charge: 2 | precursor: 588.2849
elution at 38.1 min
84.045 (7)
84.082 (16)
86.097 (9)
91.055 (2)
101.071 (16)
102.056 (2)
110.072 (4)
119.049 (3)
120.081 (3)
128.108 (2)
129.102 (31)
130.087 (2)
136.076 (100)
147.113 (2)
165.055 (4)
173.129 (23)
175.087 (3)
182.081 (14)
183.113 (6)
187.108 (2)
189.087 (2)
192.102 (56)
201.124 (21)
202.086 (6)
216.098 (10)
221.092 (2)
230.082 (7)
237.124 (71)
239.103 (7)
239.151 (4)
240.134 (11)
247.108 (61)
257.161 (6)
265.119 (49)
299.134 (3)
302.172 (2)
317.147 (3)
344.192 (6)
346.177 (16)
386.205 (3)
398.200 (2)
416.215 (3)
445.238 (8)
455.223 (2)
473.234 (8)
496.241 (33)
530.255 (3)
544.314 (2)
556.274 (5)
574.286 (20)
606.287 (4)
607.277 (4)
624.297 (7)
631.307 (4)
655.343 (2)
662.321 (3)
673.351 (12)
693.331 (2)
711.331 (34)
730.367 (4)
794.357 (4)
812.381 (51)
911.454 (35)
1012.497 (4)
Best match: YTVTSQKEGY 99%
Elemental formula: C52H78N12O19
Theoretical neutral mass: 1174.5506 Da
Precursor error: +3.9 ppm
Matched intensity: 74%
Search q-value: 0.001
Neutral mass: 1174.555 Da
Assignments: 182.081 y1, 239.103 y2, 496.241 y4, 624.297 y5, 711.331 y6, 812.381 y7, 911.454 y8, 1012.497 y9, 265.119 b2, 221.092 y2-H2O, 606.287 y5-H2O, 607.277 y5-NH3, 247.108 b2-H2O, 346.177 b3-H2O, 662.321 b6-H2O, 237.124 a2, 173.129 internal TV-CO, 183.113 internal TV-H2O, 189.087 internal TS, 201.124 internal TV, 216.098 internal SQ, 257.161 internal QK, 299.134 internal TSQ-H2O, 302.172 internal TVT, 317.147 internal TSQ, 344.192 internal SQK, 386.205 internal QKE, 416.215 internal VTSQ, 473.234 internal SQKE, 84.045 Imm-E-H2O, 84.082 Imm-K-NH3, 101.071 Imm-Q, 102.056 Imm-E, 136.076 Imm-Y

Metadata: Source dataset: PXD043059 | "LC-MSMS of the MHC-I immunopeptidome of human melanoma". Organism of origin: Homo sapiens. The peptides were measured without protease digestion. The experiment used orbitrap as its mass spectrometer.